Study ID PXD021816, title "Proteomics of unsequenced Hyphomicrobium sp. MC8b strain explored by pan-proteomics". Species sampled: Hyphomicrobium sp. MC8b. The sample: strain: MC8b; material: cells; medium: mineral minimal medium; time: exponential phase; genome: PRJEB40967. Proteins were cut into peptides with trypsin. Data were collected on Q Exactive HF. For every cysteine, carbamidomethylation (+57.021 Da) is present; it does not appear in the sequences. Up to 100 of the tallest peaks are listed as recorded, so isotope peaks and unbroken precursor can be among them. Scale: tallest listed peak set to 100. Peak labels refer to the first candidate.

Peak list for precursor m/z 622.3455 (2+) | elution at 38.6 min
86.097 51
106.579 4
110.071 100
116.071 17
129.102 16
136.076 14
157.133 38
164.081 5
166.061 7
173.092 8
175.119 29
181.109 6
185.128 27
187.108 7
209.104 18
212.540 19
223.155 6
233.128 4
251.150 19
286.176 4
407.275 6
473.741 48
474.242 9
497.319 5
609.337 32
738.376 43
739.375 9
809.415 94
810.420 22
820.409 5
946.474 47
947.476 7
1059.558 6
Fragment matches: y1 +R 175.119, y5 609.337, y6 +E 738.376, y7 +A 809.415, y8 +H 946.474, y8^2+ 473.741, y9 +L 1059.558, b2 +AL 185.128, a2 157.133, HA-CO internal 181.109, HA internal 209.104, LH-CO internal 223.155, LH internal 251.150, L/I immonium 86.097, H immonium 110.071, Y immonium 136.076, y8^2+ isotope 474.242, y6 isotope 739.375, y7 isotope 810.420, y8 isotope 947.476
Likeliest peptide: ALLHAEGYTIR
Confidence: almost certain, 99%
Other candidates: none
Precursor mass error: +3.5 ppm; Bond coverage: 6 of 10; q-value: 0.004; Observed mass: 1242.676 Da